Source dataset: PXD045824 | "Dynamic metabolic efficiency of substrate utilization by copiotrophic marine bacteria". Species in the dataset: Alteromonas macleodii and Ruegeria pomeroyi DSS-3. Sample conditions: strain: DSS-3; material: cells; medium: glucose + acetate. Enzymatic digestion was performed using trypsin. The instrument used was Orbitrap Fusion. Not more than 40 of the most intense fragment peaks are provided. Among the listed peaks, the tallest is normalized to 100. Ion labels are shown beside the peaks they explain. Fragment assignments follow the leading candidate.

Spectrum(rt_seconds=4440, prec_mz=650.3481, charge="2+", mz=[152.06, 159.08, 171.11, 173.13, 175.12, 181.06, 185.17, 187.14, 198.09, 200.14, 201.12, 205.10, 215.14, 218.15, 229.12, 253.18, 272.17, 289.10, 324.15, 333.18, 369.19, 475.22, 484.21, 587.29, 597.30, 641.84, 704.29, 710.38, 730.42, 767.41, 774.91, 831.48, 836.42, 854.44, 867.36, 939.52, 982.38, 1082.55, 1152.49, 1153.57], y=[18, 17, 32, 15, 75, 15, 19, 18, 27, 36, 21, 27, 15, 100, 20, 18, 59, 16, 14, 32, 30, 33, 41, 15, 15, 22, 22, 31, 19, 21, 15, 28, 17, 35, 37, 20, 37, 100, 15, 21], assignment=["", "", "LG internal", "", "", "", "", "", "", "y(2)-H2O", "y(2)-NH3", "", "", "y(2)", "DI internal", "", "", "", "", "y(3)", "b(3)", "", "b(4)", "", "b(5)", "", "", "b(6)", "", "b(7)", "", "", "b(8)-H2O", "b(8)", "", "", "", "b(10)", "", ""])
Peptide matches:
#1 RPDDILGSIDAK (confident)
Mods: none
Formula: C55H94N16O20
Calculated mass: 1298.6830 Da
Share of listed intensity explained: 45%
Backbone bonds with an ion: 8 of 11
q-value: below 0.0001
Precursor neutral mass: 1298.682 Da
Order not shown by the fragments: R1-D3, A11-K12